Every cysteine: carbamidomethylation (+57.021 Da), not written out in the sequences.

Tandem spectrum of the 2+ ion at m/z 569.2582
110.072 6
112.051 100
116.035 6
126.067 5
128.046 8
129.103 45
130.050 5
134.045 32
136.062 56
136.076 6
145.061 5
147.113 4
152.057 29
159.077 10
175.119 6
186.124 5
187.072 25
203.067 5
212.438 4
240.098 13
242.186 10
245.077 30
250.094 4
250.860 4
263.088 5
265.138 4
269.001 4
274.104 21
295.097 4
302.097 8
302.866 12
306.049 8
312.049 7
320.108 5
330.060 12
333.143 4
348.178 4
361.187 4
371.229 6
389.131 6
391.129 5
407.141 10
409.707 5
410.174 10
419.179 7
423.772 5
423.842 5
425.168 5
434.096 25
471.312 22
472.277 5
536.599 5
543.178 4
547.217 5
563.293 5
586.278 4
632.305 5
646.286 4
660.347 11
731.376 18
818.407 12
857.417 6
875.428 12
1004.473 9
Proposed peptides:
#1 LKETCVSGED: firm
Modified residues: only the fixed ones
Molecular formula: C45H76N12O20S
Error: -0.1 ppm
Matched intensity: 29%
Protein's organism: Homo sapiens
Neutral mass: 1136.502 Da
Specificity: one end was not made by the enzyme
Peak annotations: 134.045 y1; 245.077 y2-H2O; 274.104 internal-SGE; 731.376 b6; 818.407 b7; 875.428 b8; 242.186 b2; 407.141 y4; 1004.473 b9; 302.097 y3-H2O; 116.035 y1-H2O; 389.131 y4-H2O; 371.229 b3; 857.417 b8-H2O; 409.707 b7++; 263.088 y2; 320.108 y3; 472.277 b4; 391.129 internal-ETC; 632.305 b5

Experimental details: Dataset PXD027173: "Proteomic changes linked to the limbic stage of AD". Sampled organism(s): Homo sapiens. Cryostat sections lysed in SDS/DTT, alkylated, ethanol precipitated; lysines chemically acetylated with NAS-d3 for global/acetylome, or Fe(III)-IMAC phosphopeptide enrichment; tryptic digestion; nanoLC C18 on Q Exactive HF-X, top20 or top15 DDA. Sample conditions: material: brain tissue, entorhinal cortex; clinical group: Alzheimer's disease (Braak stage III-IV); extract: Fe(III)-IMAC phosphopeptide enrichment. Protein cleavage by trypsin. Precursor fragmentation: HCD.